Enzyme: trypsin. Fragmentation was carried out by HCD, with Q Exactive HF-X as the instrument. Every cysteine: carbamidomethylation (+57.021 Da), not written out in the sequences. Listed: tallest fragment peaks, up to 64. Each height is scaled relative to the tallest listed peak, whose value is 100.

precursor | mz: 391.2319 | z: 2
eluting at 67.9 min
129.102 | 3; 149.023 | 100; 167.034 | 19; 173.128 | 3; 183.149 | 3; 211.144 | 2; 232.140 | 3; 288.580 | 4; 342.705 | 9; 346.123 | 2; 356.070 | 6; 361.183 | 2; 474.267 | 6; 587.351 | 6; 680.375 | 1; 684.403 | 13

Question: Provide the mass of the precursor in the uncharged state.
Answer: 780.449 Da, which is the difference m/z − 1.00728 multiplied by 2.

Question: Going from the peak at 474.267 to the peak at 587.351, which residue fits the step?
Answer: A difference of 113.084 is observed; it matches leucine or isoleucine (L/I), residue mass 113.084.

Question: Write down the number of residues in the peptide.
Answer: Its length is 7 residues.

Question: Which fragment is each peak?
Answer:
232.140 y2
361.183 y3
474.267 y4
587.351 y5
684.403 y6
342.705 y6(2+)

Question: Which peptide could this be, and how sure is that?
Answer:
- PPLLEGR (99%)